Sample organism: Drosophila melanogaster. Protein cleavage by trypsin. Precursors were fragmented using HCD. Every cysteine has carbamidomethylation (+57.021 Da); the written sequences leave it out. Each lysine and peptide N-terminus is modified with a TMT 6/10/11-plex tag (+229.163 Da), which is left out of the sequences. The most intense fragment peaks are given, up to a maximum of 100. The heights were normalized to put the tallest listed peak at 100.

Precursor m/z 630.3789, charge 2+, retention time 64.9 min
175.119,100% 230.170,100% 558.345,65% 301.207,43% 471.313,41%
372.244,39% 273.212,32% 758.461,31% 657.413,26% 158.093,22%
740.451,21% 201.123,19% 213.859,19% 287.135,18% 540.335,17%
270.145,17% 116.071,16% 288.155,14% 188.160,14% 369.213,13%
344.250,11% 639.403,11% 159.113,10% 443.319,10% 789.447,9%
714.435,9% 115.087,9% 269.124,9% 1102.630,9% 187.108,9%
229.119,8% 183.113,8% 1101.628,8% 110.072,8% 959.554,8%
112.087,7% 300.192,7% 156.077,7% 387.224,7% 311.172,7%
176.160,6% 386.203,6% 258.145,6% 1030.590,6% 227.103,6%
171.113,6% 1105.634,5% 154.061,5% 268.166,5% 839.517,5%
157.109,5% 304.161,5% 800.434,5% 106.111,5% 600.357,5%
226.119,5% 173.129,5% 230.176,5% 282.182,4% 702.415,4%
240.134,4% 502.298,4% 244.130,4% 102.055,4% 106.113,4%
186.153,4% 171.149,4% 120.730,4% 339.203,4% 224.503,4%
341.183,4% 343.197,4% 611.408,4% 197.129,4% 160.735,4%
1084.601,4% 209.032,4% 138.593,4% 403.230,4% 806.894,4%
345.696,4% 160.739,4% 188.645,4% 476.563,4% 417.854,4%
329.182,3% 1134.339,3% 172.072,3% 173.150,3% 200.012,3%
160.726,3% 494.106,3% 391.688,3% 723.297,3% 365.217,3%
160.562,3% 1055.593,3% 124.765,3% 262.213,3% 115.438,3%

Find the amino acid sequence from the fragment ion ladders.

Given a precursor m/z of 630.3789 and a charge of 2+, the neutral mass equals 1258.743 Da.

The y ions, taken from the C-terminus, build up from water plus a proton (19.018):
y1 175.119: +156.101 = R
y2 304.161: +129.042 = E
y3 403.230: +99.069 = V
y4 502.298: +99.068 = V
y6 702.415: +200.117 = a mass that would fit L/I + S, or T + V
y7 789.447: +87.032 = S
y9 959.554: +170.107 = a mass that would fit A + V, or G + L/I
Gap from the last y ion to MH+: 300.20 = A with the terminal +229.16

From a start of one proton (1.007), the b ions read from the N-terminal end:
b1 301.207: +300.200 = A with the terminal +229.16
b2 372.244: +71.037 = A
b3 471.313: +99.069 = V
b4 558.345: +87.032 = S
b5 657.413: +99.068 = V
b6 758.461: +101.048 = T

The sequence assigned to this spectrum is AAVSVTVVER, and its computed mass is 1258.745 Da.

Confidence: 0.99
Ions assigned: 175.119: y1 +R; 304.161: y2 +E; 403.230: y3 +V; 502.298: y4 +V; 702.415: y6 +VT; 789.447: y7 +S; 959.554: y9 +AV; 301.207: b1 +A; 372.244: b2 +A; 471.313: b3 +V; 558.345: b4 +S; 657.413: b5 +V; 758.461: b6 +T; 157.109: y1-H2O; 158.093: y1-NH3; 287.135: y2-NH3; 386.203: y3-NH3; 343.197: y6-NH3^2; 540.335: b4-H2O; 639.403: b5-H2O; 740.451: b6-H2O; 839.517: b7-H2O; 273.212: a1; 344.250: a2; 443.319: a3; 159.113: internal VS-CO; 171.113: internal AV; 173.129: internal VT-CO; 183.113: internal VT-H2O; 187.108: internal VS; 201.123: internal VT; 229.119: internal VE; 240.134: internal AVS-H2O; 258.145: internal AVS; 270.145: internal SVT-H2O; 282.182: internal VTV-H2O; 288.155: internal SVT; 300.192: internal VTV; 387.224: internal VSVT; 102.055: immonium E; 112.087: immonium R-NH3; 230.170: whole tag